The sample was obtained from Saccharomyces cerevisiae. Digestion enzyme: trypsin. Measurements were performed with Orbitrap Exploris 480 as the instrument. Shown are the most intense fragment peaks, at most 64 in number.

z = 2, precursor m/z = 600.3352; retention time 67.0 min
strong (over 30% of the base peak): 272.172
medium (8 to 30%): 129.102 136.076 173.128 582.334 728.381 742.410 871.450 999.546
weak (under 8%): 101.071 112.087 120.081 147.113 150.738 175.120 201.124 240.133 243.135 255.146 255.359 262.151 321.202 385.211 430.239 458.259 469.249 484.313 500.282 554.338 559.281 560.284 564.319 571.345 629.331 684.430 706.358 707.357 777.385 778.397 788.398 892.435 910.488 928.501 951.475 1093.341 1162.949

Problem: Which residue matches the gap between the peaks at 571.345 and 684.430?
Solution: Here the gap is 113.085, a match for leucine or isoleucine (L/I) with its residue mass of 113.084.

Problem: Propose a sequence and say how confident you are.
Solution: TVKELIEDPR
Confidence in the match: 99%
Other possibilities: none in contention

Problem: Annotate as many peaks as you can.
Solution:
mz,ion
175.120,y1 +R
272.172,y2 +P
629.331,y5 +IED
742.410,y6 +L
871.450,y7 +E
999.546,y8 +K
500.282,y8(2+)
201.124,b2 +TV
458.259,b4 +KE
571.345,b5 +L
684.430,b6 +I
928.501,b8 +ED
255.146,y2-NH3
910.488,b8-H2O
173.128,a2
243.135,EL internal
484.313,KELI internal
112.087,immonium R-NH3

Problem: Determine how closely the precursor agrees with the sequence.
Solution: The calculated m/z is 600.3352, so the error is +0.1 ppm.

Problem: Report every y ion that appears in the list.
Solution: y1, y2, y5, y6, y7 and y8.

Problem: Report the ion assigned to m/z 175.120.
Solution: For m/z 175.120, the assignment is y1: the last residue (R), charge 1+.